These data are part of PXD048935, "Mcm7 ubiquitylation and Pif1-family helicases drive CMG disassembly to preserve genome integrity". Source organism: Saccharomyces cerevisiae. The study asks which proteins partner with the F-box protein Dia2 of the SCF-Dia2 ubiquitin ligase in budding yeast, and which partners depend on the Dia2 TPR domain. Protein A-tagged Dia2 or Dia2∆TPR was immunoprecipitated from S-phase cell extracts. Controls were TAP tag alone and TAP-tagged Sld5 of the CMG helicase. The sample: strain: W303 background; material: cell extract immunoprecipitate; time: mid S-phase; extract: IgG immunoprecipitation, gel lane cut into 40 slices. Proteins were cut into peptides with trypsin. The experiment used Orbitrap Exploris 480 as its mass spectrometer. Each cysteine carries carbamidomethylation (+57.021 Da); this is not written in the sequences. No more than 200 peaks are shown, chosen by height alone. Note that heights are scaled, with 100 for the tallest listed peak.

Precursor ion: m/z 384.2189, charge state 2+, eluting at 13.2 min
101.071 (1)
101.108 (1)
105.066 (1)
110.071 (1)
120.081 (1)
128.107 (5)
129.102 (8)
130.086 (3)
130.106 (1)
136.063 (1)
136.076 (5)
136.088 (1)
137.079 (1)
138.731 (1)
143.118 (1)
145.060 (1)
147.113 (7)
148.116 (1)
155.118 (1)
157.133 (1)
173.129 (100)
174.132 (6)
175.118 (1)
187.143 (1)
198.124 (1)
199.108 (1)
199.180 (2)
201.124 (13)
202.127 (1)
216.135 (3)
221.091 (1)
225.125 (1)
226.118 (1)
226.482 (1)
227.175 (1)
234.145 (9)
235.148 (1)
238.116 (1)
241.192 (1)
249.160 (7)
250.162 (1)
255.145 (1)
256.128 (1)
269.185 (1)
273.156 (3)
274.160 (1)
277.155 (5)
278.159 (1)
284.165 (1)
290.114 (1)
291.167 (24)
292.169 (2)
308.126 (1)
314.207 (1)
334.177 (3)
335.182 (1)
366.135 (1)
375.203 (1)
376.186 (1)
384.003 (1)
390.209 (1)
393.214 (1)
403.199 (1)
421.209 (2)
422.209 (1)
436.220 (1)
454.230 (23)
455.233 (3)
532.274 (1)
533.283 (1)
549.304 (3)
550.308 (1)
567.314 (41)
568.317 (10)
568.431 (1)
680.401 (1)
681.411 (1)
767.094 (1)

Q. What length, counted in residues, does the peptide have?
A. 7 residues in total.

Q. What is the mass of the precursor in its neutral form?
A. 766.423 Da, the result of (m/z minus 1.00728) times 2.

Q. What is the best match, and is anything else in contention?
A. SILYGSK (0.99)

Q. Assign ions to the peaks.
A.
y1	147.113
y2	234.145
y3	291.167
y4	454.230
y5	567.314
y6	680.401
b2	201.124
b3	314.207
y1-H2O	129.102
y1-NH3	130.086
y2-H2O	216.135
y3-H2O	273.156
y4-H2O	436.220
y5-H2O	549.304
a2	173.129
int. GS	145.060
int. IL-CO	199.180
int. YG	221.091
int. IL	227.175
int. LY-CO	249.160
int. LY	277.155
int. YGS-H2O	290.114
int. YGS	308.126
int. LYG	334.177
int. LYGS	421.209
Imm-K	101.108
Imm-Y	136.076
y1-H2O iso1	130.106
Imm-Y iso1	137.079
y1 iso1	148.116
a2 iso1	174.132
b2 iso1	202.127
y2 iso1	235.148
int. LY-CO iso1	250.162
y3-H2O iso1	274.160
int. LY iso1	278.159
y3 iso1	292.169
int. LYG iso1	335.182
int. LYGS iso1	422.209
y4 iso1	455.233
y5-H2O iso1	550.308
y5 iso1	568.317

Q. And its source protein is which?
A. mRNA-binding protein PUF3 (PUF3, Q07807), residues 781 to 787.